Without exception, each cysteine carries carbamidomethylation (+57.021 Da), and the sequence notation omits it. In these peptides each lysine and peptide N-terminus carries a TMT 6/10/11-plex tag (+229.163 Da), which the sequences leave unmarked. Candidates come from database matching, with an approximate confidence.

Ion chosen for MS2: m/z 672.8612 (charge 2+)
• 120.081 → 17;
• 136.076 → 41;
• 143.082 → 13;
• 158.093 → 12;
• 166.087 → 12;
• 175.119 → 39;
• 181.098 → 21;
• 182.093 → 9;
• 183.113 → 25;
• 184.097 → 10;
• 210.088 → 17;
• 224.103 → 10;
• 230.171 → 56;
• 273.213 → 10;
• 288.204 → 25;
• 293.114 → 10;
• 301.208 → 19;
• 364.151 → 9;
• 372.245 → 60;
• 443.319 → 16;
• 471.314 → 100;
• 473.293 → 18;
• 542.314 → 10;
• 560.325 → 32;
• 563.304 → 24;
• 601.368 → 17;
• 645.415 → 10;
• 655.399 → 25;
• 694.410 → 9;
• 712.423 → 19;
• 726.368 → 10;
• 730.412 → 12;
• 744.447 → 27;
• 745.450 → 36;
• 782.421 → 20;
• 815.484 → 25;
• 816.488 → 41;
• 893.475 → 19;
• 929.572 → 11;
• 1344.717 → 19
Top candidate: AFDYPSLFR - probable, 95%
Chemical formula: C62[13C]4H94N13[15N]O16 | Calculated monoisotopic mass: 1343.7077 Da | Error: +0.1 ppm | Matched intensity: 29% | Bonds covered: 4 of 8 | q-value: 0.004 | Protein match: Zinc finger protein 627 (ZNF627, Q7L945) | Location: 203-211 | Species: Homo sapiens | Order not shown by the fragments: F2-D3, P5-F8
Annotated peaks:
175.119  y1
782.421  y6
301.208  b1
563.304  b3
726.368  b4
158.093  y1-NH3
273.213  a1
1344.717  precursor
120.081  imm. F
136.076  imm. Y
230.171  intact tag

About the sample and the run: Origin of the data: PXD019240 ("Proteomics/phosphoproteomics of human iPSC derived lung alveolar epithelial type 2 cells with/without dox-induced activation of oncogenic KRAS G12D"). The biological source of the sample is Homo sapiens. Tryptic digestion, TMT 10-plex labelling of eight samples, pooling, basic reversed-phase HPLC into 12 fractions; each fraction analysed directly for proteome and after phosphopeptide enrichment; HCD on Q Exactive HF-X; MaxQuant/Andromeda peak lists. Sample details: strain: iPSC line with NKX2-1 GFP and SFTPC tdTomato reporters; material: iPSC-derived alveolar epithelial type 2 cells; genotype: doxycycline-inducible KRAS G12D in AAVS1; extract: whole proteome; tmt mix: doxycycline vs vehicle. The enzyme used for digestion was trypsin. MS used: Q Exactive HF-X. The software merged each recognised isotope cluster into one peak at charge 1.